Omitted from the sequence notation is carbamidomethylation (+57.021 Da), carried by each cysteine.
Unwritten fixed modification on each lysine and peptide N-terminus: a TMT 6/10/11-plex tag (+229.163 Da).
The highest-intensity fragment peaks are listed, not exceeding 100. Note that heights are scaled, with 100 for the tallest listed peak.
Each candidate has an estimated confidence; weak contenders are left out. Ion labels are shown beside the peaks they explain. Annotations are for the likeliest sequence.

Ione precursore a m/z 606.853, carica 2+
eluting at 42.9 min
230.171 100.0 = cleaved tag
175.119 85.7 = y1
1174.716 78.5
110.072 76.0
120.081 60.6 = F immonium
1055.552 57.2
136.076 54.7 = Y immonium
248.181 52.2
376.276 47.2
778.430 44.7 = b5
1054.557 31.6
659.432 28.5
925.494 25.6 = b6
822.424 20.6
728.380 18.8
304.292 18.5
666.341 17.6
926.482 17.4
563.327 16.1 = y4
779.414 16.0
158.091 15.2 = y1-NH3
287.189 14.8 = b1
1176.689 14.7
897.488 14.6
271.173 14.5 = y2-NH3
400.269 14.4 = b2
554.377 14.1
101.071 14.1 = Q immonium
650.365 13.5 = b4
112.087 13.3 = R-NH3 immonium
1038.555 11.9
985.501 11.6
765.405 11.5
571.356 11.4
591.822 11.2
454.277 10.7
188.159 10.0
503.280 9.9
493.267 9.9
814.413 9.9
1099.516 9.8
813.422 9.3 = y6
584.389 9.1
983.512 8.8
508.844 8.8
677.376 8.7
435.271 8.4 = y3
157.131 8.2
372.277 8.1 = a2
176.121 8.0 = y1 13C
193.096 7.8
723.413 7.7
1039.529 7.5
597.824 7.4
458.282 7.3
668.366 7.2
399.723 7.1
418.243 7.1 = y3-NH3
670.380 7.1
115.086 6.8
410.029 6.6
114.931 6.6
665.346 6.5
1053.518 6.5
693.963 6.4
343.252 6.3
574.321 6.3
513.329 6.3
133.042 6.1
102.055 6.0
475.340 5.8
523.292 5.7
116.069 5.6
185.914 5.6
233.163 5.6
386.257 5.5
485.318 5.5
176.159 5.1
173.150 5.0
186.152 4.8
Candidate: GLYSQFLR [secure]
Matched intensity: 38% | Cleavages seen: 6 of 7 | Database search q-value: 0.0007 | Measured neutral mass: 1211.691 Da

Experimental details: Sample species: Rattus norvegicus. Sample conditions: material: adenohypophysis; multiplexed conditions: negative control and GnRH (gonadorelin) treated. The peptides result from digestion with trypsin. Instrument and fragmentation method: Q Exactive HF, HCD.